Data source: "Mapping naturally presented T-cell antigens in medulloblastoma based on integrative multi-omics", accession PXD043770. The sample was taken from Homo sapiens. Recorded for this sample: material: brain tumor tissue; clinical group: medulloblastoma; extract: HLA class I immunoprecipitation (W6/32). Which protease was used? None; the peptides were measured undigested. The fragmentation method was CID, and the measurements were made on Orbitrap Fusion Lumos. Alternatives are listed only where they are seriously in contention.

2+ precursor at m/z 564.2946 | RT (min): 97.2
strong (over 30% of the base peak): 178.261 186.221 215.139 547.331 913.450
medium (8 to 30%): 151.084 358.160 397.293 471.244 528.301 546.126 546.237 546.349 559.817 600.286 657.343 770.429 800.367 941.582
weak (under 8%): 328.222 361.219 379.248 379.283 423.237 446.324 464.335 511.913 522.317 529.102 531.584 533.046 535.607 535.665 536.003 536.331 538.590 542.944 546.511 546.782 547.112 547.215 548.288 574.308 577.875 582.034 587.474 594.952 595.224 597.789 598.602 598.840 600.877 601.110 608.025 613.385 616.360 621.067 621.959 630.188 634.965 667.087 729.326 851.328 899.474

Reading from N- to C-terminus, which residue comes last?
V = valine.

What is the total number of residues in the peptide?
10 residues.

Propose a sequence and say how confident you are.
  (ac)-SVELEEALPV [confident]

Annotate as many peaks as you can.
913.45 (b8), 215.14 (y2), 471.24 (b4), 657.34 (y6), 800.37 (b7), 770.43 (y7), 358.16 (b3), 600.29 (b5), 528.30 (y5), 328.22 (y3), 729.33 (b6), 899.47 (y8)

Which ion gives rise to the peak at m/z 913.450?
The ion b8 gives the peak at m/z 913.450; it corresponds to the first 8 residues (SVELEEAL), charge 1+.

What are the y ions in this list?
y2, y3, y5, y6, y7 and y8.

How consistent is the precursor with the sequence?
The deviation from the calculated m/z of 564.2952 is -1.0 ppm.

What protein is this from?
Histone H1.10 (H1-10, Q92522), residues 2 to 11.